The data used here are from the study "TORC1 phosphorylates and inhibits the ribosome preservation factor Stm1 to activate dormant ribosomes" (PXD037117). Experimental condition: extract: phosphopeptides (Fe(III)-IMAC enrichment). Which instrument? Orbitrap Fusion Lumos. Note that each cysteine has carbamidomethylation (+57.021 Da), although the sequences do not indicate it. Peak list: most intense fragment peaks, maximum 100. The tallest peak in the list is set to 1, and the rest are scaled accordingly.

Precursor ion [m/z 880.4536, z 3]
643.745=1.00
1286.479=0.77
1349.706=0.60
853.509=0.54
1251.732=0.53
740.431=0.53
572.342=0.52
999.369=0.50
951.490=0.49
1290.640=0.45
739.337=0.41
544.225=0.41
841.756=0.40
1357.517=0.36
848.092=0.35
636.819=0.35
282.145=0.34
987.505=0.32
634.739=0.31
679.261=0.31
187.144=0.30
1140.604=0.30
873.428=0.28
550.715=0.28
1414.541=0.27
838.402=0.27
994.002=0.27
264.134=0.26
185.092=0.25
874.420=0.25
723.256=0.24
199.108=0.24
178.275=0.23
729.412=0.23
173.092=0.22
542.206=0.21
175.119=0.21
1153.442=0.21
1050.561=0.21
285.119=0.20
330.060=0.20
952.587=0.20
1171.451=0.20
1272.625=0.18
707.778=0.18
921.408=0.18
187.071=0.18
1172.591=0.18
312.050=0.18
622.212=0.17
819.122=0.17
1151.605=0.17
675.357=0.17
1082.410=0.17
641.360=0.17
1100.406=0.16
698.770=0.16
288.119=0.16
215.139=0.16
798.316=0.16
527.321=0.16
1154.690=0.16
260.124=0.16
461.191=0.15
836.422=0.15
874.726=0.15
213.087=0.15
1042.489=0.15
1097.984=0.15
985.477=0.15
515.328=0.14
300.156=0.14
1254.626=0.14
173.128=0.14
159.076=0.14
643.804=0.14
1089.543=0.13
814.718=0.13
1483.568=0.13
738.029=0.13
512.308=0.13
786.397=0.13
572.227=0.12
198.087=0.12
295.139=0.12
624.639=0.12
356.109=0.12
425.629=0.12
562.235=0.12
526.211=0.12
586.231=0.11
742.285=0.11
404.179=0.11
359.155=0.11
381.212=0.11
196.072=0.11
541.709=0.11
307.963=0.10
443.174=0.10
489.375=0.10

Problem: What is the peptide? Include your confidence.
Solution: [Acetyl]-STETTKPSITTTPTTVLVS[Phospho]PNTLK
Reliability: 0.98
Close rivals: n/a

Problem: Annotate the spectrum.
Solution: 213.087 [b2-H2O+]; 282.145 [internal-TTP-H2O]; 300.156 [internal-TTP]; 443.174 [b4-H2O+]; 461.191 [b4+]; 512.308 [internal-PTTVL]; 527.321 [y10-H3PO4++]; 544.225 [b5-H2O+]; 562.235 [b5+]; 572.342 [y5+]; 636.819 [b12-H2O++]; 641.360 [y6-H3PO4+]; 675.357 [y12++]; 739.337 [y6+]; 740.431 [y7-H3PO4+]; 786.397 [b15-H2O++]; 836.422 [b16-NH3++]; 838.402 [y7+]; 853.509 [y8-H3PO4+]; 874.420 [b8+]; 951.490 [y8+]; 952.587 [y9-H3PO4+]; 987.505 [b9+]; 1050.561 [y9+]; 1140.604 [y21++]; 1151.605 [y10+]; 1251.732 [y12-H3PO4+]; 1272.625 [b12-H2O+]; 1290.640 [b12+]; 1349.706 [y12+]

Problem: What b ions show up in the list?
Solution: b4, b5, b8, b9 and b12.